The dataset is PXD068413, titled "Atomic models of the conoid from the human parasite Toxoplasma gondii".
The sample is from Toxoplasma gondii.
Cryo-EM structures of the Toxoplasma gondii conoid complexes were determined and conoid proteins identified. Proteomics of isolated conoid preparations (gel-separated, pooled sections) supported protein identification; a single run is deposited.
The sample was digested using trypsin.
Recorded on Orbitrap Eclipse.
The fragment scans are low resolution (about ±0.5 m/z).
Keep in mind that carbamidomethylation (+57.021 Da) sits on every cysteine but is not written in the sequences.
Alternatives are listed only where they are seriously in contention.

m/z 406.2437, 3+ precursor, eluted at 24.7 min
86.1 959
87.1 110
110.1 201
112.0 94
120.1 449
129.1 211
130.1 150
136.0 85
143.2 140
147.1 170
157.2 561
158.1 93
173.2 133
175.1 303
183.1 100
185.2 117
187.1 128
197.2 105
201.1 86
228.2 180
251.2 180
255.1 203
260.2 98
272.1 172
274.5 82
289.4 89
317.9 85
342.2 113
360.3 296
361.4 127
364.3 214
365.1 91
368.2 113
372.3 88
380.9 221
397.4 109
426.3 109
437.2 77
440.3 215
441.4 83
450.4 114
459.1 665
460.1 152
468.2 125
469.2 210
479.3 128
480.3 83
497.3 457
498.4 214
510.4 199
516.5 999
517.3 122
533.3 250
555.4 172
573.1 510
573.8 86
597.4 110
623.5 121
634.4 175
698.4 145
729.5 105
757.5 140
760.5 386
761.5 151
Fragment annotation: y1 +K = 147.1; y2 +I = 260.2; y3 +H = 397.4; y4 +L = 510.4; y5 +L = 623.5; b2 +RA = 228.2; b4 +PD = 440.3; b5 +G = 497.3; a1 or y1-18 = 129.1; b9^2 or b5-18 = 479.3; imm. L/I = 86.1; imm. H = 110.1; b4 isotope = 441.4
Peptide: RAPDGPLLHIK
Conf.: 99%
Also possible: n/a
Modifications: none
Monoisotopic mass: 1215.7088 Da
Precursor mass error: +0.4 ppm
Matched intensity: 24%
Cleavages seen: 8 of 10
Residues the ladder does not order: R1-A2, P3-D4